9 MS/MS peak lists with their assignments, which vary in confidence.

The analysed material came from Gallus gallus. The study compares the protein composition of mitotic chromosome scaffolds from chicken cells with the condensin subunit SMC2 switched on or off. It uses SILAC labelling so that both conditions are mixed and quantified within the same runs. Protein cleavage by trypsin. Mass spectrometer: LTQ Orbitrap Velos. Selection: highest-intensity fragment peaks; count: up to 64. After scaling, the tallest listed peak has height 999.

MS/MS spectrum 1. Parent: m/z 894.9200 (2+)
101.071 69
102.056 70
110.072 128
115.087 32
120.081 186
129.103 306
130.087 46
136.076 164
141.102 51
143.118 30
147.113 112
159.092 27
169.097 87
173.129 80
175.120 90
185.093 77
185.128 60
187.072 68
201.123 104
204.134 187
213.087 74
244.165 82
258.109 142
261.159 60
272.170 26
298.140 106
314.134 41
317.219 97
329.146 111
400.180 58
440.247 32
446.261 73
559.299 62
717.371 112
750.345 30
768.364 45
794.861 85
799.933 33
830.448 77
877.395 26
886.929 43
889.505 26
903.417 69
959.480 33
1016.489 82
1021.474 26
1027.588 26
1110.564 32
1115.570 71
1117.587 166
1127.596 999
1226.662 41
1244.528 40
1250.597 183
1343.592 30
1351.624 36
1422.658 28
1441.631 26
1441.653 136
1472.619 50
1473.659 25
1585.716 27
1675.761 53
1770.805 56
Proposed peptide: ISFGPEHGC(cam)C(cam)VVELGK (confident)
Error: -4.5 ppm
Bonds covered: 9 of 15
From protein: Exosome complex component RRP45 (EXOSC9, Q6B7Z6)
Protein positions: 37-52
Residues whose order the peaks leave open: G4-H7, G8-V11
Fragment matches: 147.113 is y(1)+; 204.134 is y(2)+; 317.219 is y(3)+; 446.261 is y(4)+; 1021.474 is y(9)+; 1441.653 is y(13)+; 794.861 is y(14)++; 1675.761 is y(15)+; 201.123 is b(2)+; 768.364 is b(7)+; 1244.528 is b(11)+; 1343.592 is b(12)+; 1472.619 is b(13)+; 1585.716 is b(14)+; 129.103 is y(1)-H2O+; 130.087 is y(1)-NH3+; 750.345 is b(7)-H2O+; 173.129 is a(2)+; 102.056 is imm(E); 110.072 is imm(H); 120.081 is imm(F)

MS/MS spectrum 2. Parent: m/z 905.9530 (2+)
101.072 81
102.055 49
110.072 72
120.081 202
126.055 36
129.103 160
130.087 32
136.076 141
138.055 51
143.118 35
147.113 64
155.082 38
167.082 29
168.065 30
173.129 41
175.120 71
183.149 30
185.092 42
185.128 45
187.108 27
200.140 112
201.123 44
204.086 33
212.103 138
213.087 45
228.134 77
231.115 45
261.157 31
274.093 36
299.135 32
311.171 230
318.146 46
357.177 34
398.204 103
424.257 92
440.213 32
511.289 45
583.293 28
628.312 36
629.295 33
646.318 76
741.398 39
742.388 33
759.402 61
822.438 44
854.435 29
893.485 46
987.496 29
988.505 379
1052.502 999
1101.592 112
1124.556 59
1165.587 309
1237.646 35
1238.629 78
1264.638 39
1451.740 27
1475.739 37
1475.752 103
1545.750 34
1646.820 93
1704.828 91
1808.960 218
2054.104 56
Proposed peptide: FTSPNVLPMINFM(ox)QR (leaning) or FTSPNVLPM(ox)INFMQR (doubtful)
Positional isomers that this scan does not fully resolve.
Fragment matches, assuming the first: 175.120 is y(1)+; 1052.502 is y(8)+; 1165.587 is y(9)+; 583.293 is y(9)++; 1475.752 is y(12)+; 646.318 is b(6)+; 759.402 is b(7)+; 987.496 is b(9)+; 988.505 is y(8)-CH4SO+; 1101.592 is y(9)-CH4SO+; 1545.750 is y(13)-NH3+; 1646.820 is y(14)-NH3+; 231.115 is b(2)-H2O+; 318.146 is b(3)-H2O+; 628.312 is b(6)-H2O+; 629.295 is b(6)-NH3+; 741.398 is b(7)-H2O+; 167.082 is internal-SP-H2O; 185.092 is internal-SP; 200.140 is internal-IN-CO; 212.103 is internal-PN; 228.134 is internal-IN; 299.135 is internal-SPN; 311.171 is internal-PNV; 398.204 is internal-SPNV; 424.257 is internal-PNVL; 101.072 is imm(Q); 120.081 is imm(F)

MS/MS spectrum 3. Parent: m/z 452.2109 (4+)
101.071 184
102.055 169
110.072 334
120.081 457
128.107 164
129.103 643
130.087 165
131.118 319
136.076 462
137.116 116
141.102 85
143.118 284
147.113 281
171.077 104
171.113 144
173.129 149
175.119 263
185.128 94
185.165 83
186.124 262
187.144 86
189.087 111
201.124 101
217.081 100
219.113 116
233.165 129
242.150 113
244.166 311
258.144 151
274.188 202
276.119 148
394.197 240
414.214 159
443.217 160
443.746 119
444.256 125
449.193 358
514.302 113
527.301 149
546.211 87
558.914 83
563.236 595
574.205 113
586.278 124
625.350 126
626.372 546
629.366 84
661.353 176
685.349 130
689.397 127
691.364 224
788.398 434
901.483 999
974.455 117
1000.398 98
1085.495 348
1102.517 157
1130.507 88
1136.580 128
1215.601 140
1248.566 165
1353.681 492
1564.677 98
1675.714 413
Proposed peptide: LQDSHEKEYINC(cam)NR (fairly confident)
Error: -1.0 ppm
Bonds covered: 5 of 13
From protein: SWI/SNF related BAF chromatin remodeling complex subunit D2 (SMARCD2, A0A8V1A5P7)
Protein positions: 371-384
Residues whose order the peaks leave open: L1-Q2, D3-Y9, C12-N13
Fragment matches: 175.119 is y(1)+; 449.193 is y(3)+; 563.236 is y(4)+; 1564.677 is y(12)+; 242.150 is b(2)+; 1130.507 is b(9)+; 546.211 is y(4)-NH3+; 1675.714 is y(13)-NH3+; 1102.517 is a(9)+; 101.071 is imm(Q); 102.055 is imm(E); 110.072 is imm(H); 136.076 is imm(Y)

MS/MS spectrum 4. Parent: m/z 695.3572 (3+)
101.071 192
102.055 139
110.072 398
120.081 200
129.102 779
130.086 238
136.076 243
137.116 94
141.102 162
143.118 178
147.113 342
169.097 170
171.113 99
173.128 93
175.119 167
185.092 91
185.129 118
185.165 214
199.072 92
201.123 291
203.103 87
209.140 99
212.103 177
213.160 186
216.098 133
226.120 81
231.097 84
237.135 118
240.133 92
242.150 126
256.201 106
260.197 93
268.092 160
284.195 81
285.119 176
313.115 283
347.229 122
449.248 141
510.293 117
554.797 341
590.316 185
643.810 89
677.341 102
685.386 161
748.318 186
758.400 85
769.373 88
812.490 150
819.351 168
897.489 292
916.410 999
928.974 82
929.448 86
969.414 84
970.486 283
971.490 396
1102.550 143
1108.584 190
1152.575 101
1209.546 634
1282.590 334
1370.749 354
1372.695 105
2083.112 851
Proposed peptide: KKLEEALLAGDPAGSRGQDE (fairly confident)
Error: -2.3 ppm
Bonds covered: 5 of 19
From protein: Methyl-CpG binding domain protein 2 (LOC121108245, A0A8V0YDP8)
Protein positions: 228-247
Residues whose order the peaks leave open: L3-L7, L8-D11, G14-E20
Fragment matches: 748.318 is y(7)+; 819.351 is y(8)+; 916.410 is y(9)+; 129.102 is b(2)++; 812.490 is b(7)+; 101.071 is imm(Q); 102.055 is imm(E)

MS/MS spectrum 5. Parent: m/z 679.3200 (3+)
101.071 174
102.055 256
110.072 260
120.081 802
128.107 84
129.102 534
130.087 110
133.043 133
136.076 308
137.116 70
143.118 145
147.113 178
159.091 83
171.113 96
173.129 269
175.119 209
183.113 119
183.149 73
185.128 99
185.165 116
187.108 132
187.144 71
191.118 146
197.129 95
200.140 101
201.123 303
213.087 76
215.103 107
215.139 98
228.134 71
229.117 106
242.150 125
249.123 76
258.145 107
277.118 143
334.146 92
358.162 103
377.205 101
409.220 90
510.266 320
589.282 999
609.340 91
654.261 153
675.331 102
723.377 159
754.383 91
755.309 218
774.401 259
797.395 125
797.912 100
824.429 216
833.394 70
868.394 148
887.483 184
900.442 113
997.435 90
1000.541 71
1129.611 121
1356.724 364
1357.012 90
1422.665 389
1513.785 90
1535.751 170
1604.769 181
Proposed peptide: SSGTFLSGLSDC(cam)TNVTFSR (fairly confident)
Error: +3.2 ppm
Bonds covered: 6 of 18
From protein: RRP12-like protein (RRP12, Q5ZKD5)
Protein positions: 93-111
Residues whose order the peaks leave open: S1-C12, F17-S18
Fragment matches: 175.119 is y(1)+; 409.220 is y(3)+; 510.266 is y(4)+; 609.340 is y(5)+; 723.377 is y(6)+; 824.429 is y(7)+; 120.081 is imm(F); 133.043 is imm(C(cam))

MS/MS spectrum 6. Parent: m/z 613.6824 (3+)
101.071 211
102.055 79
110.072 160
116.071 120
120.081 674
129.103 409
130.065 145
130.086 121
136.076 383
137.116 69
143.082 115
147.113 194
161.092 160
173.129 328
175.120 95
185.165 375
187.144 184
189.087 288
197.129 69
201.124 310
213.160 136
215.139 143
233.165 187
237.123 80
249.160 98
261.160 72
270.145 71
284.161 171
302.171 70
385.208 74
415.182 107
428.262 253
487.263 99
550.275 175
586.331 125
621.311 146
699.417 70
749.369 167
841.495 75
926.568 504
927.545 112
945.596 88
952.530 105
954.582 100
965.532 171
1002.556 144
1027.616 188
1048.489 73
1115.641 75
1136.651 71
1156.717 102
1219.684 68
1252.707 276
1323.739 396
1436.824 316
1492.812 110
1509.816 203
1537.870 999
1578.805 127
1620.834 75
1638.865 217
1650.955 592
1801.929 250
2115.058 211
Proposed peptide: STITLAHLLAAREDLSK (confident)
Error: -0.4 ppm
Bonds covered: 9 of 16
From protein: Family with sequence similarity 98 member B (FAM98B, A0A8V0ZS11)
Protein positions: 263-279
Residues whose order the peaks leave open: S1-T2, L9-D14, L15-S16
Fragment matches: 147.113 is y(1)+; 1002.556 is y(9)+; 1115.641 is y(10)+; 1252.707 is y(11)+; 1323.739 is y(12)+; 1436.824 is y(13)+; 1537.870 is y(14)+; 1650.955 is y(15)+; 189.087 is b(2)+; 302.171 is b(3)+; 1492.812 is b(14)+; 129.103 is y(1)-H2O+; 130.086 is y(1)-NH3+; 284.161 is b(3)-H2O+; 385.208 is b(4)-H2O+; 161.092 is a(2)+; 102.055 is imm(E); 110.072 is imm(H)

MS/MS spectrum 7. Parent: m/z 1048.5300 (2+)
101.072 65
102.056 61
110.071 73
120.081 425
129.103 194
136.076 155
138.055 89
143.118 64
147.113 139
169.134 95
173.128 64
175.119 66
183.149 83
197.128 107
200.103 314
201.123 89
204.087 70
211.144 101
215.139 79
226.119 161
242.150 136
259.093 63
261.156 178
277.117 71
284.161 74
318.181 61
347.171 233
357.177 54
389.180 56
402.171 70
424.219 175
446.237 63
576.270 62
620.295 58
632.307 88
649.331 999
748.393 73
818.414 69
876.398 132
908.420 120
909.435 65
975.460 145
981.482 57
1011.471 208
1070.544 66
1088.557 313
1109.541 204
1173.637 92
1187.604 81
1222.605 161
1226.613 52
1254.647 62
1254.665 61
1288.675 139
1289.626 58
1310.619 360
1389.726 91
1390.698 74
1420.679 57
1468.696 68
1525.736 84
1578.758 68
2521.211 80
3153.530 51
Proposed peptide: IQDTLGM(ox)VLQYAEDVLSGK (fairly confident)
Error: -2.5 ppm
Bonds covered: 8 of 18
From protein: Eukaryotic translation initiation factor 3 subunit F (EIF3F, A0A8V0ZBR5)
Protein positions: 254-272
Residues whose order the peaks leave open: I1-Q2, T4-L5, G6-V8, A12-G18
Fragment matches: 147.113 is y(1)+; 818.414 is y(8)+; 981.482 is y(9)+; 1109.541 is y(10)+; 1222.605 is y(11)+; 1525.736 is y(14)+; 242.150 is b(2)+; 357.177 is b(3)+; 129.103 is y(1)-H2O+; 101.072 is imm(Q); 102.056 is imm(E); 136.076 is imm(Y)

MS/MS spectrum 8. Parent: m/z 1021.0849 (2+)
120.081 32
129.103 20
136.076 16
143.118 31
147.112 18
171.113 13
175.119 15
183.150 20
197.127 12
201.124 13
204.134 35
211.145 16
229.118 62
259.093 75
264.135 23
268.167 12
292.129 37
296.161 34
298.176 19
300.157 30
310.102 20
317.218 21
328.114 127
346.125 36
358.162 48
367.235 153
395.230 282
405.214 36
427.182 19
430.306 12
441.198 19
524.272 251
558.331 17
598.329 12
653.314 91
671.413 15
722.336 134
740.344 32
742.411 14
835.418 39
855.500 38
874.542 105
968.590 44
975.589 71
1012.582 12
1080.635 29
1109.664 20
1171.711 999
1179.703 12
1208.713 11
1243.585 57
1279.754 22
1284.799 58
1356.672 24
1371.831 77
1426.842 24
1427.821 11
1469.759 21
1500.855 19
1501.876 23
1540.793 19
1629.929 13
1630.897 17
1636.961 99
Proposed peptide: QLAVEESLPVTPFSLLLGK (confident)
Error: +2.2 ppm
Bonds covered: 11 of 18
From protein: WD repeat domain 75 (WDR75, A0A8V0YHC2)
Protein positions: 706-724
Residues whose order the peaks leave open: Q1-V4, P9-V10, P12-L15
Fragment matches: 147.112 is y(1)+; 204.134 is y(2)+; 317.218 is y(3)+; 430.306 is y(4)+; 874.542 is y(8)+; 975.589 is y(9)+; 1171.711 is y(11)+; 1284.799 is y(12)+; 1371.831 is y(13)+; 1500.855 is y(14)+; 1629.929 is y(15)+; 129.103 is y(1)-H2O+; 296.161 is b(3)-NH3+; 395.230 is b(4)-NH3+; 524.272 is b(5)-NH3+; 653.314 is b(6)-NH3+; 740.344 is b(7)-NH3+; 1012.582 is precursor-NH3++; 143.118 is internal-AV-CO; 171.113 is internal-AV; 183.150 is internal-LP-CO; 197.127 is internal-PV; 201.124 is internal-SL; 211.145 is internal-LP; 229.118 is internal-VE; 259.093 is internal-EE; 298.176 is internal-SLP; 300.157 is internal-AVE; 328.114 is internal-EES-H2O; 346.125 is internal-EES; 358.162 is internal-VEE; 558.331 is internal-PFSLL; 671.413 is internal-PFSLLL; 120.081 is imm(F)

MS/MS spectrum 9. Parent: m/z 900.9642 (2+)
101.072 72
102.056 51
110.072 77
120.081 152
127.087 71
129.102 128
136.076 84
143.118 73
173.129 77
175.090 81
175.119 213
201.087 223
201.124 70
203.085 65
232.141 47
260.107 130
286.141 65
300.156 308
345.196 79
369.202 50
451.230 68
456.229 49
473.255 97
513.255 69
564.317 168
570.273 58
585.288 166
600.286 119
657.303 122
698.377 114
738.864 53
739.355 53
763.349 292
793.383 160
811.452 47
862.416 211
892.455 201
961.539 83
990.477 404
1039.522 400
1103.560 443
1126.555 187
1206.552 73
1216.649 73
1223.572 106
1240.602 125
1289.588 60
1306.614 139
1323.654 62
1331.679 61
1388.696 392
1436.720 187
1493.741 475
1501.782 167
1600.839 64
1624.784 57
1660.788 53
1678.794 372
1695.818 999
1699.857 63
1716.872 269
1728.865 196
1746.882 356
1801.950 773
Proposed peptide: AEVLGDIIQVYSGSHGR (confident)
Error: -1.5 ppm
Bonds covered: 15 of 16
From protein: Nucleolar RNA helicase 2 (LOC423693, A0A8V0ZTR5)
Protein positions: 359-375
Residues whose order the peaks leave open: A1-E2
Fragment matches: 175.119 is y(1)+; 232.141 is y(2)+; 369.202 is y(3)+; 456.229 is y(4)+; 513.255 is y(5)+; 600.286 is y(6)+; 763.349 is y(7)+; 862.416 is y(8)+; 990.477 is y(9)+; 1103.560 is y(10)+; 1216.649 is y(11)+; 1331.679 is y(12)+; 1388.696 is y(13)+; 1501.782 is y(14)+; 1600.839 is y(15)+; 201.087 is b(2)+; 300.156 is b(3)+; 585.288 is b(6)+; 698.377 is b(7)+; 811.452 is b(8)+; 892.455 is precursor-NH3++; 286.141 is internal-LGD; 101.072 is imm(Q); 102.056 is imm(E); 110.072 is imm(H); 136.076 is imm(Y)